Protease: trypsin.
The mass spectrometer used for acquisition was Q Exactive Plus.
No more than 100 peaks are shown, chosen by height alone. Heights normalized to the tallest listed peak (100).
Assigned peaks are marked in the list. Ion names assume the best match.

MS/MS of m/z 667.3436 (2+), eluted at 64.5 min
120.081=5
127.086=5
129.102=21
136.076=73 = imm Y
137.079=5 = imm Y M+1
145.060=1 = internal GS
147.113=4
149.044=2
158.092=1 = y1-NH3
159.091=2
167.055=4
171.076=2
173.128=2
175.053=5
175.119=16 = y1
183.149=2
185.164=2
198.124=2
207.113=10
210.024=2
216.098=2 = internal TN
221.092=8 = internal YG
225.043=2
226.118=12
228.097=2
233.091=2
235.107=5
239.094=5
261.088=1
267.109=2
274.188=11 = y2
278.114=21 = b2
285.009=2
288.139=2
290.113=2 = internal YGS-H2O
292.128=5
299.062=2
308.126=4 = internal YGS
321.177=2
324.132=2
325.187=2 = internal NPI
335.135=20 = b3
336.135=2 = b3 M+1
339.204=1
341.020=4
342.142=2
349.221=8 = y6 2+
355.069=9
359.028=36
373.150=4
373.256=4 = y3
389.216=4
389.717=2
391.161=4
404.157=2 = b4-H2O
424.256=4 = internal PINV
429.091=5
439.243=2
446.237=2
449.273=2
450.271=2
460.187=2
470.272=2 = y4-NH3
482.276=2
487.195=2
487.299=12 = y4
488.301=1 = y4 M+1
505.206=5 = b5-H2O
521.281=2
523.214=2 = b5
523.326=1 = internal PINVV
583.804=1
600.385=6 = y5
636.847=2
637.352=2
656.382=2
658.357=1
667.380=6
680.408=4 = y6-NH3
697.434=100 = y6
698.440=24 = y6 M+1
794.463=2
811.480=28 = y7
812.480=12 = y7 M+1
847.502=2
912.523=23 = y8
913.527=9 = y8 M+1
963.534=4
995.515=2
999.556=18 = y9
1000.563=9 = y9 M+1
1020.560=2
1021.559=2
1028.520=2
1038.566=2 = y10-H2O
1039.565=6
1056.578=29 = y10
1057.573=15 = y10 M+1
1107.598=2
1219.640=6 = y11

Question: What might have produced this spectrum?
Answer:
1. (carb)-AYGSTNPINVVR [85%]

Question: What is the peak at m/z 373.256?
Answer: That peak, m/z 373.256, is y3: the last 3 residues (VVR), charge 1+.

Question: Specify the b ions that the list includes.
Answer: b2, b3 and b5.

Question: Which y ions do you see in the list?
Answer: y1, y2, y3, y4, y5, y6, y7, y8, y9, y10 and y11.

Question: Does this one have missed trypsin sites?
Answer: No.